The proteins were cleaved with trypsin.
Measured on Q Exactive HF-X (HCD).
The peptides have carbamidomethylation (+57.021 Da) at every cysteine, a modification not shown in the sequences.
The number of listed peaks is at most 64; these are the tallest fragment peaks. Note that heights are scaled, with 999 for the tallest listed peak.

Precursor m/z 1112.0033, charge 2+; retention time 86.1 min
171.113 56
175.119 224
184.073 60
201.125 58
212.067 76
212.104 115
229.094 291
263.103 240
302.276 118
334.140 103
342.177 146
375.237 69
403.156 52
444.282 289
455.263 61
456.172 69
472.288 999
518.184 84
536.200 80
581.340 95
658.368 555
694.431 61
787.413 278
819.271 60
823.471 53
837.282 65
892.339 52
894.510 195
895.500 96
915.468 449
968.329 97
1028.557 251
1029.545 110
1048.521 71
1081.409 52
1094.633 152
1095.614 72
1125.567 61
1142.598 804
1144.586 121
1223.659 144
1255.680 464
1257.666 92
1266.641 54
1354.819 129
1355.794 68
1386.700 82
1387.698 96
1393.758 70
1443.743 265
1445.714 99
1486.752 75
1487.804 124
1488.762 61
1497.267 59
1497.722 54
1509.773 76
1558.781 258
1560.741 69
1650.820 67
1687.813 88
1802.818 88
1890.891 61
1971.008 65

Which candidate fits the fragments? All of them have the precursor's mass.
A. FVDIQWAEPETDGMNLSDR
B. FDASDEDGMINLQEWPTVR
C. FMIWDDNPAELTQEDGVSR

B fits best. In terms of matched b and y ions, the counts are 1 for A, 17 for B and 1 for C.

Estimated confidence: 99%
Peak assignments: 175.119 [y1], 201.125 [int(TV)], 263.103 [b2], 334.140 [b3], 375.237 [y3], 455.263 [y4-NH3], 472.288 [y4], 518.184 [b5-H2O], 536.200 [b5], 658.368 [y5], 787.413 [y6], 915.468 [y7], 968.329 [b9], 1028.557 [y8], 1081.409 [b10], 1125.567 [y9-NH3], 1142.598 [y9], 1255.680 [y10], 1443.743 [y12], 1558.781 [y13], 1687.813 [y14]
Probable second peptide in the scan: NNITGLVDYMKNPTTYDGLESIAEIHPSIK (3+, m/z 1111.89): 229.094 [b2], 342.177 [b3], 444.282 [y4], 581.340 [y5], 823.471 [y7], 894.510 [y8], 1223.659 [y11], 1971.008 [y18]